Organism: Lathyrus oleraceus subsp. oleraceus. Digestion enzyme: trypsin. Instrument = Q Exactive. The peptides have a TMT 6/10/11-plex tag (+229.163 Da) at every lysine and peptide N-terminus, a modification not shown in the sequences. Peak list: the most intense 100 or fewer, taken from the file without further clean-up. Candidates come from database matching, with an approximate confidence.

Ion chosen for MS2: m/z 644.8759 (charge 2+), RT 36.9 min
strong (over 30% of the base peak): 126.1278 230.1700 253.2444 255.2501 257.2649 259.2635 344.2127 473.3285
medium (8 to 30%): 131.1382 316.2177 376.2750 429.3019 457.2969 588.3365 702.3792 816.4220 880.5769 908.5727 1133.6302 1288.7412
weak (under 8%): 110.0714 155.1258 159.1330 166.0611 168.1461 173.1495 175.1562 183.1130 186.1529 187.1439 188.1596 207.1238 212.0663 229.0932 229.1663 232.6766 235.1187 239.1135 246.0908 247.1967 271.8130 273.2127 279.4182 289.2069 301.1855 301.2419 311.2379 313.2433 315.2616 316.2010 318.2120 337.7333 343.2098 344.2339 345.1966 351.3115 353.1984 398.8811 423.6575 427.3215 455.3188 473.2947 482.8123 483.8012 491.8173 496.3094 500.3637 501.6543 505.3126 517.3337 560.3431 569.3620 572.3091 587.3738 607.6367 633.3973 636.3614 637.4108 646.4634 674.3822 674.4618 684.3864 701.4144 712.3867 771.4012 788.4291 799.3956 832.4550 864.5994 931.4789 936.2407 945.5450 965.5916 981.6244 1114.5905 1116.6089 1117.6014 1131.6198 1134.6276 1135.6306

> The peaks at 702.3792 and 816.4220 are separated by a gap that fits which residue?
Between the peaks lies a gap of 114.0428, matching asparagine (N), for which the residue mass is 114.0429.

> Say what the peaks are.
126.1278 tag reporter | 131.1382 tag reporter | 230.1700 whole tag | 316.2177 a1 | 344.2127 b1 | 376.2750 y1 | 429.3019 a2 | 455.3188 y2-H2O | 457.2969 b2 | 473.3285 y2 | 560.3431 a3 | 569.3620 y3-H2O | 587.3738 y3 | 588.3365 b3 | 636.3614 parent-NH3(2+) | 674.3822 a4 | 684.3864 y4-NH3 | 701.4144 y4 | 702.3792 b4 | 788.4291 a5 | 799.3956 b5-NH3 | 816.4220 b5 | 832.4550 y5 | 945.5450 y6 | 1288.7412 parent

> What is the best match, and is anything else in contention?
* NLMNNPK [0.99]

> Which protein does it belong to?
Enoyl reductase (ER) domain-containing protein (KIW84_046206, A0A9D4XLA9, Pisum sativum), residues 58 to 64.

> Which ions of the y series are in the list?
y1, y2, y3, y4, y5 and y6.